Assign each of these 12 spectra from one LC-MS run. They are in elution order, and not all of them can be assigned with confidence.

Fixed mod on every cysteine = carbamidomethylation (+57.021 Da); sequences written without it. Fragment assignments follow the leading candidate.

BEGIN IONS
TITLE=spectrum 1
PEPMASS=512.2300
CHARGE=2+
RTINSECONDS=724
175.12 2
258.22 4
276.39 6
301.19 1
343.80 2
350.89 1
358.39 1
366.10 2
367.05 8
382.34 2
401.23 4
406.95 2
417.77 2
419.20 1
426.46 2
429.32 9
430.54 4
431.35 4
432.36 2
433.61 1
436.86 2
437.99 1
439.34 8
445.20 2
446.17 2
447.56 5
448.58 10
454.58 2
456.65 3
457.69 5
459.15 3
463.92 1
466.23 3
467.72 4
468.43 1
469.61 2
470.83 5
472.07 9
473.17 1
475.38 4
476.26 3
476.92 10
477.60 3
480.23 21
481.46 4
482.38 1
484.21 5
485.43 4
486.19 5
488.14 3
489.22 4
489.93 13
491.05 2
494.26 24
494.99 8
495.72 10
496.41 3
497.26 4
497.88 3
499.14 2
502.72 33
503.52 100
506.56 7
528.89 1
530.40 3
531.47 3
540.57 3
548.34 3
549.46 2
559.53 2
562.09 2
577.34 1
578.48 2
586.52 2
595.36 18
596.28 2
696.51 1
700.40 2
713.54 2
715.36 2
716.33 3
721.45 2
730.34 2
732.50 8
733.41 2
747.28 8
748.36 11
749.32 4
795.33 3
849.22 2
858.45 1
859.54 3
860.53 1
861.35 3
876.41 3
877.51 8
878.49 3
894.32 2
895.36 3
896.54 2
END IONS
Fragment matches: -
ID: no confident match

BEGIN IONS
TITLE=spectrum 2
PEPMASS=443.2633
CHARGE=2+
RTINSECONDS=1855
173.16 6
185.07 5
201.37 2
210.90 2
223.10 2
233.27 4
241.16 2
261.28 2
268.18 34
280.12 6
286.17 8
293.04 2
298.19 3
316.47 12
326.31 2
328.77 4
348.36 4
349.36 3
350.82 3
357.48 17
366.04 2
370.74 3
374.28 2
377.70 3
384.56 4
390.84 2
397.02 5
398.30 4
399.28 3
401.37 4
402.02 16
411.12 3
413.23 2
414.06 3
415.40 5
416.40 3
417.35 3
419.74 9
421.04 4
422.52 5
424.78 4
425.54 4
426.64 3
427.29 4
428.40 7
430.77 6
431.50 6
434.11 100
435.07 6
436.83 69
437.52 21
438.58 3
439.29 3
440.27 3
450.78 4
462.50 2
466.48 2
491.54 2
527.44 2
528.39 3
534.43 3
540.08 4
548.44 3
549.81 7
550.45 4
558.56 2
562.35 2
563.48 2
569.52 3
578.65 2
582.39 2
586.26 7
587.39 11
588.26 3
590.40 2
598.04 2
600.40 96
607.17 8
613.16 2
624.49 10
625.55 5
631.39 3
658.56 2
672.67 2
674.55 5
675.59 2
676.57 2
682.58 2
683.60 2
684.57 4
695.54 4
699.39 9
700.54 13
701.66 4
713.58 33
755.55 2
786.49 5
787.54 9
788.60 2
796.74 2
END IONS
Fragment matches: -
ID: no confident match

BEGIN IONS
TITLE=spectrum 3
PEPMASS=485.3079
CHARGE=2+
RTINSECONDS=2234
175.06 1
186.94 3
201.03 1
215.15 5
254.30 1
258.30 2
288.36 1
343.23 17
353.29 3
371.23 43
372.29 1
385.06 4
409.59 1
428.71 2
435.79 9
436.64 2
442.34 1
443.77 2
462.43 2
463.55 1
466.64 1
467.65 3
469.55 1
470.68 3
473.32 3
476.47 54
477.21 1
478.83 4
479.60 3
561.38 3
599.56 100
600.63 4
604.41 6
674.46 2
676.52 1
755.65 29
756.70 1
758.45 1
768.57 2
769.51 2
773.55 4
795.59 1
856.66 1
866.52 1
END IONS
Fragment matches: y_5+ 599.56 | y_7+ 755.65 | b_2+ 215.15 | b_4+ 371.23 | b_4-H2O+ 353.29 | a_4+ 343.23 | parent-H2O++ 476.47 | b_4+ 13C 372.29 | y_5+ 13C 600.63 | y_7+ 13C 756.70
ID: LTGVPTLIR
P(correct): 0.35
Runners-up: ISSLVVVPR (prob. 0.30); something unlisted (prob. 0.35)

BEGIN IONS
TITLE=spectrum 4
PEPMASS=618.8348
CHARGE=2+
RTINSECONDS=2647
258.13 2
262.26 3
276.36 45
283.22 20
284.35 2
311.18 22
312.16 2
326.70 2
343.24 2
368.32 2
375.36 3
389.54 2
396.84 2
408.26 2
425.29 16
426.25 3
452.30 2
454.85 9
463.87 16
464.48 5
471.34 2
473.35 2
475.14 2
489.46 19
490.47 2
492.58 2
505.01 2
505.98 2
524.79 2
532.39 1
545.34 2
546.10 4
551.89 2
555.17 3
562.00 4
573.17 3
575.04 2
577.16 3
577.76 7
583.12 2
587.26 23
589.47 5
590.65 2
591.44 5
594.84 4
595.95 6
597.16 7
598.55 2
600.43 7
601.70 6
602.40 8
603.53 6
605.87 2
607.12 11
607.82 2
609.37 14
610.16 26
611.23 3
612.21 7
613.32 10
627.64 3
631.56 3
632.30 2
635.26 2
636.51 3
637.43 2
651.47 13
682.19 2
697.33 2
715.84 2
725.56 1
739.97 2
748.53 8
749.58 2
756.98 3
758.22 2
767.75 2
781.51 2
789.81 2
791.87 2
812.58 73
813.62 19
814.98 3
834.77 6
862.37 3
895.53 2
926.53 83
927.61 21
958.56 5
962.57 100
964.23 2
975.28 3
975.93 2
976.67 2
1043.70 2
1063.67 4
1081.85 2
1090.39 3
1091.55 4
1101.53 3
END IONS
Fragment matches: y_2+ 262.26 | y_3+ 375.36 | y_4+ 489.46 | y_5+ 602.40 | y_7+ 812.58 | y_8+ 926.53 | y_8++ 463.87 | b_2+ 311.18 | b_3+ 425.29 | b_6+ 748.53 | y_4-H2O+ 471.34 | y_8-H2O++ 454.85 | b_8-NH3+ 958.56 | a_2+ 283.22 | parent-H2O++ 610.16 | b_3+ 13C 426.25 | y_4+ 13C 490.47 | b_6+ 13C 749.58 | y_7+ 13C 813.62 | y_8+ 13C 927.61
ID: FYNPIINIDK
P(correct): 0.99
Theoretical neutral mass: 1235.6550 Da
Intensity explained: 46%
Cleavages seen: 6 of 9

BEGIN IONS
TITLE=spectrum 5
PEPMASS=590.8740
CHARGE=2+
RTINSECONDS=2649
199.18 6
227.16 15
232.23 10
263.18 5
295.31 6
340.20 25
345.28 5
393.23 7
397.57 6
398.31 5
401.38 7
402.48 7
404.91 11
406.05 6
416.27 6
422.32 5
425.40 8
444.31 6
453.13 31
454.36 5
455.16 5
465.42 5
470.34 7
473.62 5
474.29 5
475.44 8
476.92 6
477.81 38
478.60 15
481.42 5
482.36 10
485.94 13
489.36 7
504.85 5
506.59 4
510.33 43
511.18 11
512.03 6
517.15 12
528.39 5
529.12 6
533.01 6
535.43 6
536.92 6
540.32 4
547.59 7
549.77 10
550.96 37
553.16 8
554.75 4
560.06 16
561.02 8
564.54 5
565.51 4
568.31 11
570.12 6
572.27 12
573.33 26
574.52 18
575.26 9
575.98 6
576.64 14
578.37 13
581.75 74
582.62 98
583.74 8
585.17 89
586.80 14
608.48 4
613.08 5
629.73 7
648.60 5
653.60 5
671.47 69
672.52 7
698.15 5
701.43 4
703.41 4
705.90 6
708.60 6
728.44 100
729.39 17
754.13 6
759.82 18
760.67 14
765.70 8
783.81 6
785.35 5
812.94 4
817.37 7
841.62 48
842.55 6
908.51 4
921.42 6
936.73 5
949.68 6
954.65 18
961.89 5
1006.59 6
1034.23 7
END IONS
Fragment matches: y_2+ 232.23 | y_3+ 345.28 | y_4+ 416.27 | y_7+ 671.47 | y_8+ 728.44 | y_9+ 841.62 | y_10+ 954.65 | y_10++ 477.81 | b_2+ 227.16 | b_3+ 340.20 | b_4+ 453.13 | b_5+ 510.33 | b_7+ 708.60 | b_10+ 949.68 | b_11+ 1006.59 | y_4-H2O+ 398.31 | a_2+ 199.18 | a_4+ 425.40 | a_5+ 482.36 | parent-H2O++ 581.75 | b_5+ 13C 511.18 | y_7+ 13C 672.52 | y_8+ 13C 729.39 | y_9+ 13C 842.55
ID: ILILGPTGAIGR
P(correct): 0.99
Theoretical neutral mass: 1179.7339 Da
Intensity explained: 42%
Cleavages seen: 9 of 11

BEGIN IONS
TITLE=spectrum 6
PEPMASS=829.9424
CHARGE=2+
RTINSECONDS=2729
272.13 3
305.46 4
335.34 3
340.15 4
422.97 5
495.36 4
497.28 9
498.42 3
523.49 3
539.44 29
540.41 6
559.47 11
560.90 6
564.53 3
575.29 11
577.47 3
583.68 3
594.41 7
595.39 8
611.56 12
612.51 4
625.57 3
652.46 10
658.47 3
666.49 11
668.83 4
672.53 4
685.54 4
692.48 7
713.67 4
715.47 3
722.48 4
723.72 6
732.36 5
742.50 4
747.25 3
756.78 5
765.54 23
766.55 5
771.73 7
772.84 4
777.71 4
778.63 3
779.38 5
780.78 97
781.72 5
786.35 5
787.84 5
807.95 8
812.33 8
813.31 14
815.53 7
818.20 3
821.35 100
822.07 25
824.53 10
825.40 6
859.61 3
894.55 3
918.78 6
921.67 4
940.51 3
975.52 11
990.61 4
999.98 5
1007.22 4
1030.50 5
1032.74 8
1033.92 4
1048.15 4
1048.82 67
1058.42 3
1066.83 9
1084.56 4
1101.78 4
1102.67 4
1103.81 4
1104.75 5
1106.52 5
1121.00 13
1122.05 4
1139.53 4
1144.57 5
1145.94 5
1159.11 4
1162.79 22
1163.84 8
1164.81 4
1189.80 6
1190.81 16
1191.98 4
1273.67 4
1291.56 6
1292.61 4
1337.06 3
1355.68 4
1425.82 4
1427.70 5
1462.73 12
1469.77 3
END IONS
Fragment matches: y_3+ 305.46 | y_5+ 539.44 | y_6+ 652.46 | y_7+ 765.54 | y_10+ 1048.82 | y_11+ 1162.79 | y_14+ 1462.73 | y_15++ 780.78 | b_5+ 497.28 | b_6+ 611.56 | b_9+ 894.55 | b_14+ 1425.82 | b_6-NH3+ 594.41 | b_10-NH3+ 990.61 | b_12-H2O+ 1189.80 | b_12-NH3+ 1190.81 | parent-H2O++ 821.35 | b_5+ 13C 498.42 | y_5+ 13C 540.41 | b_6+ 13C 612.51 | y_7+ 13C 766.55 | y_11+ 13C 1163.84 | b_12-NH3+ 13C 1191.98
ID: VPGNENPSVLISFASK
P(correct): 0.99
Theoretical neutral mass: 1657.8675 Da
Intensity explained: 52%
Cleavages seen: 9 of 15

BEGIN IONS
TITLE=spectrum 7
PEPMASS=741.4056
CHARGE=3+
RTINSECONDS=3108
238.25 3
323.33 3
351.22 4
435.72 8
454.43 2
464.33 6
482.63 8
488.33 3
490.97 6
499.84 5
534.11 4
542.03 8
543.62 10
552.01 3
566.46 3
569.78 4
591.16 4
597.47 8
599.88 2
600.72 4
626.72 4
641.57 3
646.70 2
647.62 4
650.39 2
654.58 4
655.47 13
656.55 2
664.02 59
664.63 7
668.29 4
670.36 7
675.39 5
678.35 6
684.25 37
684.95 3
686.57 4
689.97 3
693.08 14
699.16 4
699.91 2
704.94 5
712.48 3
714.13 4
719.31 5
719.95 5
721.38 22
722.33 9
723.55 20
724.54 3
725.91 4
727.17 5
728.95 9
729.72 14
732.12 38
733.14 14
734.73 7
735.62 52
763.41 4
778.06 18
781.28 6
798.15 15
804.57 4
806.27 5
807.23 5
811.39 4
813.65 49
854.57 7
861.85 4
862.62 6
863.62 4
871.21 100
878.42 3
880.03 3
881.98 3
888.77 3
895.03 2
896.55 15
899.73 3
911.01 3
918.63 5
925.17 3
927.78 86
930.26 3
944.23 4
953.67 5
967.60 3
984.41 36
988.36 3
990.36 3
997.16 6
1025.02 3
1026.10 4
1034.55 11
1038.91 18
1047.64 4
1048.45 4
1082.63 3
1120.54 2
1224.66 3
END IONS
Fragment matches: -
ID: no reliable match

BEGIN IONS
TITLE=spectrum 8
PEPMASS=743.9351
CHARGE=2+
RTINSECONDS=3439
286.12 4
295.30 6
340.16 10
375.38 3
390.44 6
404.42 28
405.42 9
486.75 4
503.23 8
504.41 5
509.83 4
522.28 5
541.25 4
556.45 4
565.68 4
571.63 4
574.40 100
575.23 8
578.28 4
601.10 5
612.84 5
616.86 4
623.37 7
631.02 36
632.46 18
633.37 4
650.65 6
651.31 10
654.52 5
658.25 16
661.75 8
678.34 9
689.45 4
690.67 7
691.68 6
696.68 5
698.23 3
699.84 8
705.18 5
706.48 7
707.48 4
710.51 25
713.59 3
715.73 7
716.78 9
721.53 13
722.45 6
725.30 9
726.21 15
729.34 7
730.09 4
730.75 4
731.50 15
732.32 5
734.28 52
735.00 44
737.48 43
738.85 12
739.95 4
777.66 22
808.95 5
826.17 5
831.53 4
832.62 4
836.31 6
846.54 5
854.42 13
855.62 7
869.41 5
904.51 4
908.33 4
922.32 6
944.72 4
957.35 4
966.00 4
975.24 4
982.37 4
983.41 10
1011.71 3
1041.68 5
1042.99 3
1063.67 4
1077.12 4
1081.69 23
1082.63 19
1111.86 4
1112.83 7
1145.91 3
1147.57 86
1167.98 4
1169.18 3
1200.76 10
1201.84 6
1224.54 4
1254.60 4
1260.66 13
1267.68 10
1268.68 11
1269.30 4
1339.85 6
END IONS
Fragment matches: y_5+ 522.28 | y_6+ 623.37 | y_7+ 710.51 | y_11+ 1147.57 | y_11++ 574.40 | y_12+ 1260.66 | y_12++ 631.02 | b_3+ 340.16 | b_6+ 678.34 | b_7+ 777.66 | y_9-H2O+ 904.51 | b_8-H2O+ 846.54 | parent-H2O++ 735.00
ID: LLLPQIVSTFGGNK
P(correct): 0.50
Runners-up: LLLPQLVSTFGGNK (prob. 0.50)

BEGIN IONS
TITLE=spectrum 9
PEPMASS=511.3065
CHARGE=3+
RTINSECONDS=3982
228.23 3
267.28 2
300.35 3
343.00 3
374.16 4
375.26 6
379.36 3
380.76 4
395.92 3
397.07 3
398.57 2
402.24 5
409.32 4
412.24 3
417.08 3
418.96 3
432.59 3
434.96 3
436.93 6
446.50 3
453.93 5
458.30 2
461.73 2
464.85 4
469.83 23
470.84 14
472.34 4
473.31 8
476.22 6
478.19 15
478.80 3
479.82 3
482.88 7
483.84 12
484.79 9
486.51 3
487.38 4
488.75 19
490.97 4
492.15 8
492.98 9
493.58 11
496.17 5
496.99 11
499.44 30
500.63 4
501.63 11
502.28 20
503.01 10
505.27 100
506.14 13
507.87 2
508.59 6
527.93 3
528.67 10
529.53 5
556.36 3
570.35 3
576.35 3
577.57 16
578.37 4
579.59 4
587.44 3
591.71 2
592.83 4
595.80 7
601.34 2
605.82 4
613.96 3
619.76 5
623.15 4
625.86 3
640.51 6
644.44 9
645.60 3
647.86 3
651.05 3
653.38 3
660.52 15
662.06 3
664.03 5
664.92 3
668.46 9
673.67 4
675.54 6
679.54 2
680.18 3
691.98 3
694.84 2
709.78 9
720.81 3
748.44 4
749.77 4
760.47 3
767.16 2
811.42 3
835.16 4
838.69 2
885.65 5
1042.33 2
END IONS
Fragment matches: -
ID: unidentified

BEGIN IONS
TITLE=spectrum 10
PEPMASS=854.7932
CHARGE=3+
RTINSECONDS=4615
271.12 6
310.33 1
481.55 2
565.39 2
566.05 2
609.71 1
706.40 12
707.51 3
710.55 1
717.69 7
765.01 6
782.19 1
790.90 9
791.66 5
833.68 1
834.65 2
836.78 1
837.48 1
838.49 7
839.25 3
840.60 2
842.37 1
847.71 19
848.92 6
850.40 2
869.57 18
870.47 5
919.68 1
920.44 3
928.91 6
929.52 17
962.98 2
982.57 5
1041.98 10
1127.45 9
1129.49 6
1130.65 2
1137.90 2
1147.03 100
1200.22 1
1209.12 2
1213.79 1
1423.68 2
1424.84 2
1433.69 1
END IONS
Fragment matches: y_6+ 706.40 | y_7+ 869.57 | y_8+ 982.57 | y_9+ 1129.49 | y_16++ 962.98 | y_20++ 1147.03 | b_3+ 271.12 | b_9+ 837.48 | b_14++ 717.69 | b_15++ 790.90 | b_16++ 847.71 | b_17++ 928.91 | b_21++ 1127.45 | b_22++ 1209.12 | b_16-H2O++ 838.49 | b_19++ or y_18++ 1041.98 | y_6+ 13C 707.51 | y_7+ 13C 870.47 | y_9+ 13C 1130.65
ID: NGVPIGTPTPLSWLFIYPEGIYK
P(correct): 0.90
Theoretical neutral mass: 2561.3570 Da
Intensity explained: 76%
Cleavages seen: 9 of 22

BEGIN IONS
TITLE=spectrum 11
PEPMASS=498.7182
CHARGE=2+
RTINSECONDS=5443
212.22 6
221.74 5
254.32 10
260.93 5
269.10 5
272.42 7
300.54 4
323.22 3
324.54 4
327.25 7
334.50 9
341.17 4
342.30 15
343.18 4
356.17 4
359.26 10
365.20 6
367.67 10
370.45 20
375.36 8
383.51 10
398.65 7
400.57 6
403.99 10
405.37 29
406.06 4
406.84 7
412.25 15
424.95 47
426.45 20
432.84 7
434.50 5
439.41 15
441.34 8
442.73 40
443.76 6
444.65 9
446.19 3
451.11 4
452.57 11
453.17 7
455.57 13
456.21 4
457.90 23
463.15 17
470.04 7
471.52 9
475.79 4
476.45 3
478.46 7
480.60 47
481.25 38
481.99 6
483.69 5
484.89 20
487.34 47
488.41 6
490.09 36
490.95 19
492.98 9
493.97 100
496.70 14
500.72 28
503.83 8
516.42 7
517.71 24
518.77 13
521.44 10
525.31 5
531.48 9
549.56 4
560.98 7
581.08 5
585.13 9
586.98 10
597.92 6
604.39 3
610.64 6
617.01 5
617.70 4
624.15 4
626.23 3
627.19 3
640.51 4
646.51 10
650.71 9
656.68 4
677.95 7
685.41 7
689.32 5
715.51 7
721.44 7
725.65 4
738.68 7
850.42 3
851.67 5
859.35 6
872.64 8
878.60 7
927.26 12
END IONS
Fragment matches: -
ID: no confident match

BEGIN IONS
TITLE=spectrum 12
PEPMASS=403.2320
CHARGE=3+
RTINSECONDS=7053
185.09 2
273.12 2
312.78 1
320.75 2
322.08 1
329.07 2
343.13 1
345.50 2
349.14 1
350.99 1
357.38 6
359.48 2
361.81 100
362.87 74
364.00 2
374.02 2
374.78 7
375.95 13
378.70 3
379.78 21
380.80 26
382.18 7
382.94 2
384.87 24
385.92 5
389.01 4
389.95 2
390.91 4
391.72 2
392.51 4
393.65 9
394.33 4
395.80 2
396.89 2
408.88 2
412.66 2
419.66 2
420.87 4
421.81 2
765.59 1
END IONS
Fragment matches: -
ID: unknown

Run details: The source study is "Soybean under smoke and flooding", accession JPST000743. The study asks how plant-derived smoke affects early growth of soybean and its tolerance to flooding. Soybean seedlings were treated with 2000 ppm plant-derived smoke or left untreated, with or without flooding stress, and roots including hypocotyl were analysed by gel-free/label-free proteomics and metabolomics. Protease used: trypsin. Note that the instrument was LTQ Orbitrap. Fragment m/z values are accurate only to about 0.5.